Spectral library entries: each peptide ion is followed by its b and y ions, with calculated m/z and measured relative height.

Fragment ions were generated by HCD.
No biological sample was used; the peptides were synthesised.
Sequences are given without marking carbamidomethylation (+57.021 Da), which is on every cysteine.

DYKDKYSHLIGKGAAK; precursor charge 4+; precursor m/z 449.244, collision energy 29
  145.097 0.032 "y3²⁺"
  147.113 0.476 "y1"
  173.608 0.048 "y4²⁺"
  218.150 0.215 "y2"
  237.655 0.043 "y5²⁺"
  266.166 0.131 "y6²⁺"
  279.098 0.075 "b2"
  289.187 0.080 "y3"
  298.855 0.090 "y9³⁺"
  322.708 0.132 "y7²⁺"
  327.866 0.053 "y10³⁺"
  346.208 0.618 "y4"
  346.494 0.042 "b8³⁺"
  379.250 0.183 "y8²⁺"
  382.221 0.166 "y11³⁺"
  384.189 0.056 "b9³⁺"
  407.193 0.155 "b3"
  424.919 0.175 "y12³⁺"
  447.780 0.256 "y9²⁺"
  450.709 0.038 "b7²⁺"
  463.261 0.385 "y13³⁺"
  474.303 0.059 "y5"
  483.589 0.099 "b12³⁺"
  491.296 0.438 "y10²⁺"
  505.960 1.000 "y14³⁺"
  519.238 0.449 "b8²⁺"
  522.219 0.157 "b4"
  526.275 0.063 "b14³⁺"
  531.325 0.701 "y6"
  549.954 0.123 "b15³⁺"
  560.314 0.469 "y15³⁺"
  572.827 0.303 "y11²⁺"
  575.780 0.518 "b9²⁺"
  632.322 0.146 "b10²⁺"
  636.875 0.067 "y12²⁺"
  644.409 0.314 "y7"
  650.314 0.065 "b5"
  660.833 0.109 "b11²⁺"
  694.388 0.157 "y13²⁺"
  724.880 0.048 "b12²⁺"
  757.493 0.119 "y8"

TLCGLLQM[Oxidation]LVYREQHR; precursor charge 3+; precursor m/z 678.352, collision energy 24
  175.119 0.023 "y1"
  215.139 0.226 "b2"
  363.194 0.012 "y5²⁺"
  375.170 0.060 "b3"
  432.191 0.016 "b4"
  444.725 0.019 "y6²⁺"
  494.260 0.017 "y7²⁺"
  545.275 0.026 "b5"
  624.319 0.039 "y9²⁺"
  658.359 0.025 "b6"
  688.349 0.180 "y10²⁺"
  744.891 0.269 "y11²⁺"
  786.418 0.009 "b7"
  801.433 0.070 "y12²⁺"
  829.943 0.450 "y13²⁺"
  909.959 1.000 "y14²⁺"
  966.501 0.021 "y15²⁺"

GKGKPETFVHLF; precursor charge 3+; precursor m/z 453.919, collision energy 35
  166.086 0.434 "y1"
  186.124 1.000 "b2"
  234.650 0.013 "b5²⁺"
  243.145 0.076 "b3"
  279.170 0.364 "y2"
  299.171 0.013 "b6²⁺"
  331.687 0.027 "y5²⁺"
  349.695 0.037 "b7²⁺"
  371.240 0.256 "b4"
  416.229 0.567 "y3"
  423.229 0.294 "b8²⁺"
  472.764 0.092 "b9²⁺"
  495.258 0.261 "y8²⁺"
  515.298 0.147 "y4"
  541.293 0.086 "b10²⁺"
  597.336 0.086 "b6"
  662.366 0.086 "y5"
  698.383 0.104 "b7"
  763.414 0.124 "y6"
  845.452 0.370 "b8"
  892.456 0.076 "y7"
  944.520 0.338 "b9"
  989.509 0.139 "y8"

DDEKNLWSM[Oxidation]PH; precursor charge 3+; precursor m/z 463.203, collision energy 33
  156.077 1.000 "y1"
  231.061 0.127 "b2"
  244.102 0.034 "y4²⁺"
  244.603 0.006 "b4²⁺"
  253.130 0.887 "y2"
  337.142 0.019 "y5²⁺"
  358.167 0.007 "b6²⁺"
  360.104 0.049 "b3"
  400.165 0.037 "y3"
  487.197 0.552 "y4"
  488.199 0.173 "b4"
  514.753 0.036 "y8²⁺"
  579.274 0.020 "y9²⁺"
  602.242 0.175 "b5"
  673.276 0.113 "y5"
  715.326 0.121 "b6"
  786.360 0.019 "y6"
  900.403 0.013 "y7"
  901.405 0.011 "b7"

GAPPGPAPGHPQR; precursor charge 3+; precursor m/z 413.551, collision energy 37
  129.066 0.049 "b2"
  175.119 0.194 "y1"
  200.619 0.110 "y3²⁺"
  226.119 0.181 "b3"
  269.148 0.152 "y4²⁺"
  297.659 0.030 "y5²⁺"
  303.178 0.083 "y2"
  323.171 0.173 "b4"
  346.185 0.727 "y6²⁺"
  380.193 0.021 "b5"
  381.704 0.090 "y7²⁺"
  400.230 0.919 "y3"
  430.230 0.089 "y8²⁺"
  458.741 0.201 "y9²⁺"
  477.246 0.065 "b6"
  507.267 0.057 "y10²⁺"
  537.289 0.086 "y4"
  555.794 0.013 "y11²⁺"
  594.311 0.171 "y5"
  691.363 1.000 "y6"
  762.401 0.192 "y7"
  859.453 0.099 "y8"
  916.475 0.219 "y9"
  1013.528 0.023 "y10"

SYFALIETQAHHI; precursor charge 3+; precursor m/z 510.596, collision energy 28
  132.102 0.782 "y1"
  251.103 0.584 "b2"
  474.749 0.402 "y8²⁺"
  531.291 0.755 "y9²⁺"
  566.809 0.488 "y10²⁺"
  640.343 1.000 "y11²⁺"
  706.363 0.582 "y6"
  835.406 0.614 "y7"
  948.490 0.454 "y8"

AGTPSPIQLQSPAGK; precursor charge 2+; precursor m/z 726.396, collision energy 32
  129.066 0.029 "b2"
  147.113 0.052 "y1"
  204.134 0.180 "y2"
  230.114 0.150 "b3"
  275.171 0.065 "y3"
  327.166 0.011 "b4"
  372.224 0.554 "y4"
  414.198 0.037 "b5"
  414.732 0.020 "y8²⁺"
  459.256 0.457 "y5"
  471.274 0.023 "y9²⁺"
  519.801 0.964 "y10²⁺"
  563.317 0.202 "y11²⁺"
  587.315 0.226 "y6"
  611.843 0.625 "y12²⁺"
  624.335 0.020 "b7"
  662.367 0.098 "y13²⁺"
  700.399 0.404 "y7"
  828.457 0.472 "y8"
  941.541 0.168 "y9"
  1038.594 1.000 "y10"
  1125.626 0.335 "y11"
  1222.679 0.359 "y12"

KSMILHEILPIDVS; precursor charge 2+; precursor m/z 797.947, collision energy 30
  106.050 0.010 "y1"
  205.118 0.121 "y2"
  216.134 0.015 "b2"
  320.145 0.031 "y3"
  347.175 0.010 "b3"
  420.226 0.130 "b7²⁺"
  433.229 0.012 "y4"
  460.259 0.063 "b4"
  476.768 0.168 "b8²⁺"
  530.282 0.425 "y5"
  533.310 0.320 "b9²⁺"
  573.343 0.082 "b5"
  581.836 0.389 "b10²⁺"
  638.378 0.097 "b11²⁺"
  643.366 0.073 "y6"
  695.892 0.678 "b12²⁺"
  710.402 0.131 "b6"
  745.426 0.125 "b13²⁺"
  839.444 0.165 "b7"
  952.528 0.383 "b8"
  1022.552 0.021 "y9"
  1065.613 1.000 "b9"
  1135.636 0.011 "y10"
  1162.665 0.016 "b10"
  1275.749 0.067 "b11"
  1390.776 0.166 "b12"
  1466.792 0.006 "y13"

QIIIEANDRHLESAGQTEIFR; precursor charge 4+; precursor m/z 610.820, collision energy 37
  175.119 0.508 "y1"
  242.150 0.197 "b2"
  322.187 0.458 "y2"
  333.184 0.040 "y5²⁺"
  355.234 0.071 "b3"
  435.271 0.832 "y3"
  461.243 0.069 "y8²⁺"
  549.953 0.019 "b15³⁺"
  564.314 0.720 "y4"
  595.817 0.017 "b10²⁺"
  665.362 1.000 "y5"
  696.015 0.020 "y18³⁺"
  772.402 0.084 "y13²⁺"
  793.420 0.143 "y6"
  824.426 0.077 "b15²⁺"
  850.442 0.343 "y7"
  886.937 0.066 "y15²⁺"
  921.479 0.146 "y8"
  922.456 0.202 "y16²⁺"
  986.977 0.170 "y17²⁺"
  1008.511 0.172 "y9"
  1043.519 0.071 "y18²⁺"
  1137.553 0.066 "y10"
  1250.638 0.023 "y11"

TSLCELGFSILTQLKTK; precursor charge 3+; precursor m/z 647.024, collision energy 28
  147.113 0.133 "y1"
  189.087 0.406 "b2"
  248.160 0.130 "y2"
  416.269 0.072 "y7²⁺"
  489.340 0.071 "y4"
  516.327 0.101 "y9²⁺"
  617.398 0.084 "y5"
  618.372 0.287 "y11²⁺"
  674.914 0.186 "y12²⁺"
  718.446 0.300 "y6"
  739.435 0.490 "y13²⁺"
  819.450 1.000 "y14²⁺"
  831.530 0.273 "y7"
  875.992 0.606 "y15²⁺"
  919.508 0.200 "y16²⁺"
  1031.646 0.179 "y9"
  1235.736 0.140 "y11"

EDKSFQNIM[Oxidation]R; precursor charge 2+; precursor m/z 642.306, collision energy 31
  175.119 0.262 "y1"
  245.077 0.032 "b2"
  322.154 0.185 "y2"
  373.172 0.109 "b3"
  435.238 0.132 "y3"
  460.204 0.194 "b4"
  520.271 0.615 "y8²⁺"
  549.281 0.384 "y4"
  577.785 0.310 "y9²⁺"
  607.272 0.065 "b5"
  677.340 0.484 "y5"
  735.331 0.046 "b6"
  824.408 0.614 "y6"
  849.374 0.018 "b7"
  911.440 1.000 "y7"
  1039.535 0.068 "y8"

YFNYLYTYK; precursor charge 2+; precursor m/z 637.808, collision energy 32
  147.113 0.185 "y1"
  310.176 0.348 "y2"
  311.139 0.442 "b2"
  411.224 0.586 "y3"
  425.182 0.320 "b3"
  556.277 0.089 "y8²⁺"
  574.287 0.612 "y4"
  588.245 0.038 "b4"
  687.371 0.415 "y5"
  701.329 0.015 "b5"
  850.435 0.370 "y6"
  864.393 0.006 "b6"
  964.477 1.000 "y7"
  1111.546 0.261 "y8"

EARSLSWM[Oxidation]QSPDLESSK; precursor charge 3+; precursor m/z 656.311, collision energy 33
  147.113 0.081 "y1"
  234.145 0.098 "y2"
  321.177 0.292 "y3"
  357.188 0.054 "b3"
  388.195 0.219 "y7²⁺"
  415.711 0.035 "b7²⁺"
  431.711 0.025 "y8²⁺"
  444.220 0.047 "b4"
  450.219 0.162 "y4"
  489.229 0.055 "b8²⁺"
  553.258 0.012 "b9²⁺"
  557.304 0.157 "b5"
  563.304 0.268 "y5"
  569.258 0.026 "y10²⁺"
  596.774 0.034 "b10²⁺"
  644.336 0.430 "b6"
  662.298 0.010 "y11²⁺"
  678.330 0.150 "y6"
  775.383 1.000 "y7"
  830.416 0.593 "b7"
  862.415 0.380 "y8"
  977.451 0.233 "b8"
  990.474 0.129 "y9"
  1105.510 0.034 "b9"
  1137.509 0.029 "y10"
  1192.542 0.029 "b10"

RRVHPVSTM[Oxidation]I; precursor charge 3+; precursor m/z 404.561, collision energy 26
  132.102 0.225 "y1"
  275.172 0.046 "b4²⁺"
  279.137 0.060 "y2"
  373.233 0.144 "b6²⁺"
  416.749 0.134 "b7²⁺"
  467.272 0.830 "b8²⁺"
  540.790 1.000 "b9²⁺"